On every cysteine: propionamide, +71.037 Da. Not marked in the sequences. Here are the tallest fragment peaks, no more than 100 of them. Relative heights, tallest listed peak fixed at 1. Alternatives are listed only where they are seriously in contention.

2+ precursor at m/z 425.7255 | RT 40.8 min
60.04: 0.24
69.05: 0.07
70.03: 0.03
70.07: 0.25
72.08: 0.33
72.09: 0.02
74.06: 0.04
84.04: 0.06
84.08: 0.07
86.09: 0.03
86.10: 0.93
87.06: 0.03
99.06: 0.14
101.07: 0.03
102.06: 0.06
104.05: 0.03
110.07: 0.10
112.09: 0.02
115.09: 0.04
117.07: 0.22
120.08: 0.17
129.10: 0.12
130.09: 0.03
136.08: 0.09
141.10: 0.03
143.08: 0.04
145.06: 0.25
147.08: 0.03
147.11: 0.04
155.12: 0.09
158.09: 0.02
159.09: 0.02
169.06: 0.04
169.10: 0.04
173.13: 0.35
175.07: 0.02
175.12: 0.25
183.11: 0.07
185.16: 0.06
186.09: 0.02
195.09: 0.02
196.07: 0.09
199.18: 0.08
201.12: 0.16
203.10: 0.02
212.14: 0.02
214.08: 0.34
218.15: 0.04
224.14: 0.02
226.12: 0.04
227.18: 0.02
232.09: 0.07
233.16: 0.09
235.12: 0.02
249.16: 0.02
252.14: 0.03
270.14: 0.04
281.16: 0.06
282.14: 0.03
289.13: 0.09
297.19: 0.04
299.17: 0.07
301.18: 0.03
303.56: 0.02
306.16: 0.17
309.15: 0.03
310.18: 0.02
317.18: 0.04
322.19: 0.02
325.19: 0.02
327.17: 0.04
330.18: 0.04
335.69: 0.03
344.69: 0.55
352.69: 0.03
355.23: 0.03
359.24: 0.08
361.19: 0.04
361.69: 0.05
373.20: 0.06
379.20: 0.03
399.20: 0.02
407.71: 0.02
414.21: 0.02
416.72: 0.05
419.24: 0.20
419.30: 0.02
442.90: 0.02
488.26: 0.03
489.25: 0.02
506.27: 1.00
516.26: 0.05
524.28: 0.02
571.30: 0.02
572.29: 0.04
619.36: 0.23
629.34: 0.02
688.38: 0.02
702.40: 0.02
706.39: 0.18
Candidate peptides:
#1 GSSLSIMR | firm
Modifications: none
Calculated monoisotopic mass: 849.4378 Da
Error: -1.6 ppm
Measured neutral mass: 849.436 Da
Stretches of unproven order: G1-S2
Marked peaks:
y4	506.27
imm L/I	86.10
y6-H2O²⁺	344.69
int SL-CO	173.13
b3-H2O	214.08
b2	145.06
y1	175.12
imm S	60.04
y5	619.36
a2	117.07
y3	419.24
y6	706.39
y2	306.16
int SL	201.12
y2-NH3	289.13
int SL-H2O	183.11
b3	232.09
precursor-H2O²⁺	416.72
b4-H2O	327.17
y4-H2O	488.26
y5-H2O²⁺	301.18
int SS-CO	147.08
imm M	104.05
y1-NH3	158.09
int SS	175.07
y6-H2O	688.38
y5²⁺	310.18
y4-NH3	489.25
imm R-NH3	112.09

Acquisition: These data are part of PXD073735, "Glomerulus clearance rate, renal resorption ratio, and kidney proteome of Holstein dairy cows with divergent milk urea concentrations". Species of origin: Bos taurus. Recorded for this sample: strain: German Holstein; material: kidney cortex and medulla; medium: total mixed ration, 15% crude protein. Proteins were digested with trypsin. Instrument: Q Exactive HF.